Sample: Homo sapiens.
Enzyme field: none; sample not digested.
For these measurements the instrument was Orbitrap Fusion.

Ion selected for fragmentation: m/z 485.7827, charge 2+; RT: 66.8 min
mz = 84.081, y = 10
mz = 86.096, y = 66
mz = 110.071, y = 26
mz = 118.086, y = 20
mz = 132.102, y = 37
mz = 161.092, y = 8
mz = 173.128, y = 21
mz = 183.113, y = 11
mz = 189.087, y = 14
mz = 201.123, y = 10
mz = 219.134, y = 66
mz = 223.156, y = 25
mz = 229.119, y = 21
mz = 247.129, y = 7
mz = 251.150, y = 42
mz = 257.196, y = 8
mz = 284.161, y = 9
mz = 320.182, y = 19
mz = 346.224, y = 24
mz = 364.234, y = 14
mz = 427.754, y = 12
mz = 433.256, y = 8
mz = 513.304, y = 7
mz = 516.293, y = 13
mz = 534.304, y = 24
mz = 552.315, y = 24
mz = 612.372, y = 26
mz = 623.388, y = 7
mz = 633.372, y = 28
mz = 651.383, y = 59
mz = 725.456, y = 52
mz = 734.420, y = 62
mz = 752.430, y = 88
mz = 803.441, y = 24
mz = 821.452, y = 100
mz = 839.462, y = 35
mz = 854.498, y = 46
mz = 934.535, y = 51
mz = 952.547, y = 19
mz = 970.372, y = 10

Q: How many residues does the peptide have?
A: Length: 9 residues.

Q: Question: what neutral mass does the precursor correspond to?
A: By the relation M = (m/z − 1.00728) × 2, M is 969.551 Da.

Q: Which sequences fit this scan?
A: HLLSTVTSI - 0.99

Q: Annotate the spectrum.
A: 86.10: L/I immonium | 110.07: H immonium | 132.10: y1 | 161.09: ST-CO internal | 189.09: ST internal | 201.12: y2-H2O | 219.13: y2 | 223.16: a2 | 251.15: b2 | 320.18: y3 | 346.22: b3-H2O | 364.23: b3 | 433.26: b4-H2O | 534.30: b5-H2O | 552.32: b5 | 623.39: a6 | 633.37: b6-H2O | 651.38: b6 | 734.42: b7-H2O | 752.43: b7 | 821.45: b8-H2O | 839.46: b8

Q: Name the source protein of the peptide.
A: Huntingtin-interacting protein 1 (HIP1, O00291), residues 656 to 664.